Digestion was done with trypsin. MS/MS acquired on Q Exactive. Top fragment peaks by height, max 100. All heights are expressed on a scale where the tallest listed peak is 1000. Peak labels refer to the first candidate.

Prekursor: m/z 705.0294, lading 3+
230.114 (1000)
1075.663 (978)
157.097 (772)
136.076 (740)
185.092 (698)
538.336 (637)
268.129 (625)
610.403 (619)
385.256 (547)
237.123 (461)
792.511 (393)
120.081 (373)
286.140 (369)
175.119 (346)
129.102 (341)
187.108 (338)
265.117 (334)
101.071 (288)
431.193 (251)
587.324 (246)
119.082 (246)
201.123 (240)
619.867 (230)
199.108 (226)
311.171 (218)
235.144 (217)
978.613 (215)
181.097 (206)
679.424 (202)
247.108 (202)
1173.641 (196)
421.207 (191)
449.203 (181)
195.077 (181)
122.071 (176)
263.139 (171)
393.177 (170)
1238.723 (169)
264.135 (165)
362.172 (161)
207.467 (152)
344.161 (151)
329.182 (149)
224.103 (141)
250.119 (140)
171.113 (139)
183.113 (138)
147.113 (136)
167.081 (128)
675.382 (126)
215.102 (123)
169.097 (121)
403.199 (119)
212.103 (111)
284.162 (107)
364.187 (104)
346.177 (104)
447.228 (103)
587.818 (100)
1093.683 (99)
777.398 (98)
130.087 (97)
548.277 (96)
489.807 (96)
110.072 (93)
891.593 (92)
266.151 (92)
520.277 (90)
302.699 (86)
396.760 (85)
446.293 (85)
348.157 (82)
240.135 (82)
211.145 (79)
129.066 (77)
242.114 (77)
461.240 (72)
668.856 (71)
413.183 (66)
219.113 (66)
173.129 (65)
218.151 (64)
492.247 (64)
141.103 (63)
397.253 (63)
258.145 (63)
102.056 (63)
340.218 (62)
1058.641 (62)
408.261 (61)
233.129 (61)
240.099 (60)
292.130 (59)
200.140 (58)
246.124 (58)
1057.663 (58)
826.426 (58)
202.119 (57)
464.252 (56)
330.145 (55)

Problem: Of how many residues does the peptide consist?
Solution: Residue count: 18.

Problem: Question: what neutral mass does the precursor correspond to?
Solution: 2112.066 Da, calculated as (m/z − 1.00728) × 3.

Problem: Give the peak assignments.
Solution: 101.071: Imm-Q, 136.076: Imm-Y, 157.097: a2, 167.081: b2-H2O, 169.097: internal SV-H2O, 171.113: internal PT-CO, 173.129: internal VT-CO, 175.119: y1, 181.097: internal PT-H2O, 183.113: internal VT-H2O, 185.092: b2, 187.108: internal SV, 199.108: internal PT, 201.123: internal VT, 202.119: internal TQ-CO, 211.145: internal PL, 212.103: internal TQ-H2O, 230.114: internal TQ, 235.144: internal YV-CO, 237.123: internal TY-CO, 247.108: internal TY-H2O, 258.145: a3, 263.139: internal YV, 264.135: internal QY-CO, 265.117: internal TY, 266.151: internal PSV-H2O, 268.129: b3-H2O, 284.162: internal PSV, 286.140: b3, 292.130: internal QY, 311.171: internal VTQ-H2O, 329.182: internal VTQ, 330.145: internal YPS-H2O, 340.218: y6-H3PO4++, 344.161: internal PTY-H2O, 346.177: internal TYV-H2O, 348.157: internal YPS, 362.172: internal PTY, 364.187: internal TYV, 385.256: y3, 393.177: internal TQY, 396.760: y7-H3PO4++, 421.207: a4, 431.193: b4-H2O, 446.293: y8-H3PO4++, 449.203: b4, 461.240: internal PTYV, 489.807: y9-H3PO4++, 492.247: internal YVTQ, 520.277: a5, 538.336: y10-H3PO4++, 548.277: b5, 587.324: y10++, 610.403: y5, 619.867: y11-H3PO4++, 668.856: y11++, 679.424: y6-H3PO4, 777.398: y6, 792.511: y7-H3PO4, 978.613: y9-H3PO4, 1075.663: y10-H3PO4, 1173.641: y10, 1238.723: y11-H3PO4

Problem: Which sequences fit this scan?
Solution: SPTYVTQYPSVLS(ph)PKPLR
Est. probability: 0.99
Alternative assignments: none in contention

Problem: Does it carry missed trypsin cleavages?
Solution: None present.